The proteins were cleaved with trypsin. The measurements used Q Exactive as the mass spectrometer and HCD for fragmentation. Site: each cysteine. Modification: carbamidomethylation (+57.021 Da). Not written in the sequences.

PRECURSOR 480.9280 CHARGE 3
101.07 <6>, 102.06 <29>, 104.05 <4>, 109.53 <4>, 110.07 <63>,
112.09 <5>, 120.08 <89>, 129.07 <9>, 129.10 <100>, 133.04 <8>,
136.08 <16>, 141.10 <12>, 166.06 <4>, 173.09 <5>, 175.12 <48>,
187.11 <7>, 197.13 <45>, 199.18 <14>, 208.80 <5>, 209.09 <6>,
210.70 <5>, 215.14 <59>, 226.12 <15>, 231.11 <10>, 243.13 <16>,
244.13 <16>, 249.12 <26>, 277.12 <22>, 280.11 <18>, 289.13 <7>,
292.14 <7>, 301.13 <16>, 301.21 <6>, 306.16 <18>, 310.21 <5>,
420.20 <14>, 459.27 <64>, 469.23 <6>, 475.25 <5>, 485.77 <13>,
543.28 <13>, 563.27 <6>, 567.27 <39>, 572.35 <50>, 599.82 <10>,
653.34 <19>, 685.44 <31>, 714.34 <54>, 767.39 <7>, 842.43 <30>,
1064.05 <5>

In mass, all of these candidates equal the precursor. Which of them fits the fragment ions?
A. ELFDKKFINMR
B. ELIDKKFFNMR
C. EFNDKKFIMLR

Option B.

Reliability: 99%
Peak assignments: 102.06 (a1), 104.05 (imm. M), 112.09 (imm. R-NH3), 120.08 (imm. F), 175.12 (y1), 215.14 (a2), 243.13 (b2), 244.13 (internal DK), 289.13 (y2-NH3), 306.16 (y2), 420.20 (y3), 475.25 (parent-NH3+++), 485.77 (y7++), 543.28 (y8++), 567.27 (y4), 599.82 (y9++), 714.34 (y5), 842.43 (y6)